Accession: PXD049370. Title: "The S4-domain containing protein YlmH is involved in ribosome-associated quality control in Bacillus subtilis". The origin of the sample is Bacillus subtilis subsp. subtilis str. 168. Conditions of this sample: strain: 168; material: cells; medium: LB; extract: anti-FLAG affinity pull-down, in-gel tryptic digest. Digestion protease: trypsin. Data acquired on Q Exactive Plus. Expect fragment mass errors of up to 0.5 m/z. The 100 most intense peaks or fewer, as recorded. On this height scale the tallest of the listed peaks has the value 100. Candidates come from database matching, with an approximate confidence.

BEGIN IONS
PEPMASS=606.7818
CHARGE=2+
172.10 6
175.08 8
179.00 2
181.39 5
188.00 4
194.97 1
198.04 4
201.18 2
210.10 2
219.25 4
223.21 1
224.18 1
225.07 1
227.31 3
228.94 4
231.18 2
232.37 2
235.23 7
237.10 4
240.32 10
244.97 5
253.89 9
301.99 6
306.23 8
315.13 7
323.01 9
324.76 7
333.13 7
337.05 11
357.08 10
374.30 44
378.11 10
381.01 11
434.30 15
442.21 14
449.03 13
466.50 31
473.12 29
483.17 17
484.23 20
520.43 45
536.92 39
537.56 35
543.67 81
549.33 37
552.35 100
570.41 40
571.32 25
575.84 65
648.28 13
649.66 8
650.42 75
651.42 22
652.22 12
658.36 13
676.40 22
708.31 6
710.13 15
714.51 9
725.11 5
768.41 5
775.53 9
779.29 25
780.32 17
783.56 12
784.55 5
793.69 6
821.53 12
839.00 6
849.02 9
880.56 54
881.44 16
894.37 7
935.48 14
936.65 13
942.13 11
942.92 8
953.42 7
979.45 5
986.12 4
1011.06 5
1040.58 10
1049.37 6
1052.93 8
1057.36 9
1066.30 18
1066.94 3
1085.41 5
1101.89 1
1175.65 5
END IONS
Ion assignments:
mz,ion
315.13,b3-H2O
333.13,b3
374.30,y3
434.30,b4
537.56,y4
549.33,y9²⁺
650.42,y5
651.42,y5 M+1
658.36,b6-H2O
676.40,b6
779.29,y6
880.56,y7
881.44,y7 M+1
935.48,b8-H2O
953.42,b8
1040.58,y8
1049.37,b9-NH3
Candidate: N(deam)GC(cam)TEIYNLK
ID confidence: 0.99
Mods: deamidation on N1 and carbamidomethylation on C3; Formula: C51H81N13O19S; Error: -0.2 ppm; Cleavages seen: 8 of 9; Source protein: Uncharacterized protein YqhL (yqhL, P54510); Position in protein: 103-112; Species: Bacillus subtilis; Observed mass: 1211.549 Da